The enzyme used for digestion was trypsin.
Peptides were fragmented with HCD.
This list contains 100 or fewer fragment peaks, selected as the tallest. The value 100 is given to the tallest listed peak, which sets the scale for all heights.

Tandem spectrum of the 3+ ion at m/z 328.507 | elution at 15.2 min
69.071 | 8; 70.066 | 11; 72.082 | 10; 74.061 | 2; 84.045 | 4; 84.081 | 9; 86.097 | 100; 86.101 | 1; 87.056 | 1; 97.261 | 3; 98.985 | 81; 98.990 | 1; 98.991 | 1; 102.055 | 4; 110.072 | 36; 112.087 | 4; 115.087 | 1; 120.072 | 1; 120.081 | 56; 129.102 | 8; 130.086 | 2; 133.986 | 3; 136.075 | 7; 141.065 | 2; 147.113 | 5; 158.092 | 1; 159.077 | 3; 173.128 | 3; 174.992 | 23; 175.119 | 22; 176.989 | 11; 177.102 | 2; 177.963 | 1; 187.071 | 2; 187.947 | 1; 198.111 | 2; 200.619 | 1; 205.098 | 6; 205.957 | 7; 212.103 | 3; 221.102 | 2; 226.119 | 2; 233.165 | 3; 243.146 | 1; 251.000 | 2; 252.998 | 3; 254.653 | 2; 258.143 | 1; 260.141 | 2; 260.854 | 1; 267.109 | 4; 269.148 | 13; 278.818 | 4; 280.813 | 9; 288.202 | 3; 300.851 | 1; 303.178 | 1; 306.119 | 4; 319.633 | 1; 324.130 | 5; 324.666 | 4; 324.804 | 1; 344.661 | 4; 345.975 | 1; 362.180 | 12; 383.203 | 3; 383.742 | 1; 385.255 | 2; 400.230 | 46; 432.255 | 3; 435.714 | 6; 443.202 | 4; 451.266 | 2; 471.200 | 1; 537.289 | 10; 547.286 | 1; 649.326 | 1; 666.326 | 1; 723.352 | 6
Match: IFGEHPQR
ID confidence: 0.99
Formula: C44H66N14O12
Calculated monoisotopic mass: 982.4985 Da
Bonds covered: 7 of 7
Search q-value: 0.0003
Measured neutral mass: 982.499 Da
Explained peaks: imm L/I = 86.10, imm F = 120.08, y3 = 400.23, imm H = 110.07, y1 = 175.12, y4^2+ = 269.15, y6^2+ = 362.18, imm P = 70.07, y4 = 537.29, y7^2+ = 435.71, FG internal = 205.10, y6 = 723.35, GEH internal = 324.13, GEH-H2O internal = 306.12, imm E = 102.06, imm E-H2O = 84.05, y5-H2O^2+ = 324.67, imm R-NH3 = 112.09, EH internal = 267.11, GE-CO internal = 159.08, a2 = 233.17, y3-NH3 = 383.20, FG-CO internal = 177.10, GE internal = 187.07, PQ internal = 226.12, y2 = 303.18, FGEH internal = 471.20, y5 = 666.33, b2-H2O = 243.15, y3^2+ = 200.62, y1-NH3 = 158.09